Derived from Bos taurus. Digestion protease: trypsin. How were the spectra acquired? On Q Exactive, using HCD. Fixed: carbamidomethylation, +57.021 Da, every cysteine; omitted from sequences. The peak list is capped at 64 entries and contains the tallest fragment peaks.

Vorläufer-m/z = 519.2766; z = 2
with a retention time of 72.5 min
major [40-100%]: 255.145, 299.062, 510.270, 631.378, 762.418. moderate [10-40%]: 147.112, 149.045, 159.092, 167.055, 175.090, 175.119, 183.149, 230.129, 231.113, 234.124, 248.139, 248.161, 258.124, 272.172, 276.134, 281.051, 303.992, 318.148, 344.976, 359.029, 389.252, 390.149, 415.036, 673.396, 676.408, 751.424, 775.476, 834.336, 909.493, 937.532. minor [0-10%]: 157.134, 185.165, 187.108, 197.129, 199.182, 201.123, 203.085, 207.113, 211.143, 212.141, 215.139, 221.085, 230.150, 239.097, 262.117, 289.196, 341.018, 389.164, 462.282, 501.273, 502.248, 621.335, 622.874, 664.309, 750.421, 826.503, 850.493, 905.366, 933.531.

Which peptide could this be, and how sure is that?
QFMLETLR
Certainty: very high

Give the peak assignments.
y1 at 175.119; y3 at 389.252; y5 at 631.378; y6 at 762.418; y7 at 909.493; b2 at 276.134; b2-H2O at 258.124; b3-H2O at 389.164; b3-NH3 at 390.149; b4-H2O at 502.248; a2 at 248.139; prec-H2O 2+ at 510.270

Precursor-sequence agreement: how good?
That is an error of +1.1 ppm, since the calculated m/z is 519.2761.